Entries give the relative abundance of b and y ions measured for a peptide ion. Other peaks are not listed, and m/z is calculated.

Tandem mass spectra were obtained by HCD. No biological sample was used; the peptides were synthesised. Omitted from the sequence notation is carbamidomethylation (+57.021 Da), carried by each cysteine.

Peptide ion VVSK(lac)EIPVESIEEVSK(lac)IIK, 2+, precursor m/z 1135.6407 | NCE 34
mz=147.113 int=16 y1
mz=199.144 int=19 b2
mz=260.197 int=10 y2
mz=573.397 int=10 y4
mz=615.335 int=31 b5
mz=660.429 int=25 y5
mz=759.497 int=13 y6
mz=888.540 int=8 y7
mz=1017.583 int=13 y8
mz=1217.699 int=12 y10
mz=1346.741 int=7 y11
mz=1542.863 int=100 y13
mz=1655.947 int=8 y14

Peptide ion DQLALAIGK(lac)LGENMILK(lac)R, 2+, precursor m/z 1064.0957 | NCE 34
mz=175.119 int=21 y1
mz=244.093 int=41 b2
mz=357.177 int=37 b3
mz=375.235 int=12 y2
mz=428.214 int=34 b4
mz=488.319 int=19 y3
mz=541.298 int=12 b5
mz=548.324 int=10 b10++
mz=601.403 int=5 y4
mz=612.335 int=21 b6
mz=725.419 int=5 b7
mz=732.444 int=4 y5
mz=782.441 int=1 b8
mz=846.487 int=13 y6
mz=975.529 int=7 y7
mz=982.557 int=3 b9
mz=1032.551 int=56 y8
mz=1095.641 int=2 b10
mz=1145.635 int=34 y9
mz=1345.751 int=19 y10
mz=1402.772 int=100 y11
mz=1515.856 int=45 y12
mz=1586.893 int=37 y13
mz=1699.978 int=12 y14
mz=1771.015 int=6 y15

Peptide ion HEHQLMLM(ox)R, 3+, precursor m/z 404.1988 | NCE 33
mz=175.119 int=83 y1
mz=202.587 int=36 b3++
mz=266.617 int=100 b4++
mz=267.109 int=93 b2
mz=322.154 int=15 y2
mz=323.159 int=34 b5++
mz=404.168 int=68 b3
mz=435.238 int=41 y3
mz=532.226 int=74 b4
mz=566.279 int=42 y4
mz=645.310 int=8 b5
mz=679.363 int=9 y5

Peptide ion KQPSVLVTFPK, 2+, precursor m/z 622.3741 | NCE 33
mz=147.113 int=17 y1
mz=244.166 int=47 y2
mz=257.161 int=17 b2
mz=327.203 int=1 b6++
mz=391.234 int=12 y3
mz=441.246 int=2 b4
mz=492.282 int=16 y4
mz=494.297 int=5 y9++
mz=540.314 int=2 b5
mz=549.321 int=9 b10++
mz=591.350 int=10 y5
mz=653.398 int=2 b6
mz=704.434 int=14 y6
mz=752.466 int=2 b7
mz=803.503 int=4 y7
mz=890.535 int=6 y8
mz=987.587 int=100 y9
mz=1000.583 int=3 b9
mz=1115.646 int=4 y10

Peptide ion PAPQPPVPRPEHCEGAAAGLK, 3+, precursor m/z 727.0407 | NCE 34
mz=147.113 int=17 y1
mz=169.097 int=11 b2
mz=260.197 int=4 y2
mz=388.255 int=8 y4
mz=746.870 int=17 y14++
mz=844.930 int=20 y16++
mz=893.457 int=100 y17++
mz=1006.013 int=9 y19++
mz=1239.579 int=5 y12

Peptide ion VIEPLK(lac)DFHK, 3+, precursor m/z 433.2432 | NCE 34
mz=147.113 int=44 y1
mz=213.160 int=37 b2
mz=284.172 int=62 y2
mz=342.202 int=6 b3
mz=373.695 int=12 y5++
mz=430.237 int=24 y6++
mz=431.240 int=58 y3
mz=478.764 int=78 y7++
mz=546.267 int=69 y4
mz=746.383 int=100 y5
mz=859.467 int=72 y6
mz=956.520 int=62 y7

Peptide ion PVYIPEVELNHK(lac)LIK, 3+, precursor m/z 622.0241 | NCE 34
mz=147.113 int=82 y1
mz=187.144 int=12 y3++
mz=197.128 int=95 b2
mz=260.197 int=19 y2
mz=360.192 int=75 b3
mz=373.281 int=9 y3
mz=473.276 int=21 b4
mz=573.397 int=8 y4
mz=696.398 int=100 y11++
mz=699.371 int=11 b6
mz=710.456 int=18 y5
mz=752.940 int=9 y12++
mz=824.499 int=22 y6
mz=937.583 int=15 y7
mz=1066.625 int=27 y8
mz=1165.694 int=28 y9
mz=1294.737 int=12 y10
mz=1391.789 int=37 y11

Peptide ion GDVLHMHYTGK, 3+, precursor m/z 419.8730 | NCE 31
mz=147.113 int=34 y1
mz=173.056 int=28 b2
mz=204.134 int=29 y2
mz=234.626 int=3 y4++
mz=272.124 int=21 b3
mz=303.156 int=9 y5++
mz=305.182 int=28 y3
mz=368.676 int=16 y6++
mz=385.208 int=3 b4
mz=395.687 int=1 b7++
mz=437.205 int=100 y7++
mz=468.245 int=30 y4
mz=477.219 int=4 b8++
mz=493.747 int=55 y8++
mz=527.742 int=1 b9++
mz=543.282 int=26 y9++
mz=556.253 int=1 b10++
mz=600.795 int=7 y10++
mz=605.304 int=24 y5
mz=736.345 int=34 y6
mz=790.366 int=6 b7
mz=873.404 int=16 y7
mz=986.488 int=3 y8
mz=1054.477 int=1 b9

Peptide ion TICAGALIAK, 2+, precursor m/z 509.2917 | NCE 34
mz=147.113 int=10 y1
mz=215.139 int=34 b2
mz=218.150 int=21 y2
mz=331.234 int=17 y3
mz=375.170 int=6 b3
mz=402.226 int=10 y8++
mz=444.318 int=10 y4
mz=458.768 int=2 y9++
mz=515.355 int=4 y5
mz=572.377 int=39 y6
mz=643.414 int=39 y7
mz=803.444 int=100 y8

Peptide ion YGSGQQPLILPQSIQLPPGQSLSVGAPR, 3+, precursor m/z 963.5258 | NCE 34
mz=175.119 int=25 y1
mz=272.172 int=7 y2
mz=400.230 int=5 y4
mz=493.204 int=5 b5
mz=534.793 int=4 y11++
mz=583.320 int=44 y12++
mz=586.331 int=4 y6
mz=621.263 int=6 b6
mz=699.415 int=4 y7
mz=786.447 int=6 y8
mz=831.400 int=5 b8
mz=944.484 int=9 b9
mz=971.527 int=5 y10
mz=1057.568 int=19 b10
mz=1068.580 int=19 y11
mz=1165.632 int=100 y12
mz=1278.716 int=9 y13

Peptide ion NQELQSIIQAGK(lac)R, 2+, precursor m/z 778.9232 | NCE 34
mz=175.119 int=65 y1
mz=243.109 int=86 b2
mz=372.151 int=84 b3
mz=432.257 int=16 y3
mz=485.235 int=15 b4
mz=503.294 int=39 y4
mz=631.352 int=35 y5
mz=744.436 int=67 y6
mz=857.520 int=32 y7
mz=944.552 int=100 y8
mz=1072.611 int=89 y9
mz=1185.695 int=59 y10
mz=1314.738 int=39 y11